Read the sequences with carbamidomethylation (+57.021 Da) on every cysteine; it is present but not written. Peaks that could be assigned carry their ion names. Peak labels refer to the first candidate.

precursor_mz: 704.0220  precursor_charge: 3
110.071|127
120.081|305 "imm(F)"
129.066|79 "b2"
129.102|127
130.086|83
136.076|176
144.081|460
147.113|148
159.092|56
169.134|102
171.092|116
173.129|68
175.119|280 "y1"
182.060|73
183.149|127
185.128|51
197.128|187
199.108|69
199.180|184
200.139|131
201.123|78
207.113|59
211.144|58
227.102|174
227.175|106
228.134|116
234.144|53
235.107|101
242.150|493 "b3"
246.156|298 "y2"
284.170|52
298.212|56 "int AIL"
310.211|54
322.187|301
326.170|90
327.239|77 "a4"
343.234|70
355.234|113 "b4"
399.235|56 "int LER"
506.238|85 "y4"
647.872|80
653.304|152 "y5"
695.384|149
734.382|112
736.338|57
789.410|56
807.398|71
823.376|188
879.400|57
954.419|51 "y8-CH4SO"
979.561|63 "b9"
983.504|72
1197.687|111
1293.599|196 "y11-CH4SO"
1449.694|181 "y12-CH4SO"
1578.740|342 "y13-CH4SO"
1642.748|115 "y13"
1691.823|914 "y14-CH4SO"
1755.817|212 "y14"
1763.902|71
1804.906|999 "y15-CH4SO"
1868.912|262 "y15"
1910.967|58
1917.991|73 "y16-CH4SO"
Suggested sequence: GAILLERPELM[+15.9949]SMFMEAR [0.50]; GAILLERPELMSM[+15.9949]FMEAR [0.45]
Same sequence; the site is what is uncertain.

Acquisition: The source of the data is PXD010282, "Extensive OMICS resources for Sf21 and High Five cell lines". Species listed for the study: Spodoptera frugiperda and Trichoplusia ni. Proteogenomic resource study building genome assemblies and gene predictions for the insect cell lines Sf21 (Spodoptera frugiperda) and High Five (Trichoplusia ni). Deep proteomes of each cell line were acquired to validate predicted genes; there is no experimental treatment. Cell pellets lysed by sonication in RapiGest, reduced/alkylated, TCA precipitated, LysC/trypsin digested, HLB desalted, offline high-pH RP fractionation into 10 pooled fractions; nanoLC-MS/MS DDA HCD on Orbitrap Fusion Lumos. Recorded for this sample: strain: Sf21; material: cells; extract: tryptic peptides, high pH reversed-phase prefractionated; method: MaxQuant Andromeda peak list, HCD FTMS. The peptides result from digestion with trypsin. Peaks come from MaxQuant's processed lists, in which most multiply charged fragments are given as 1+.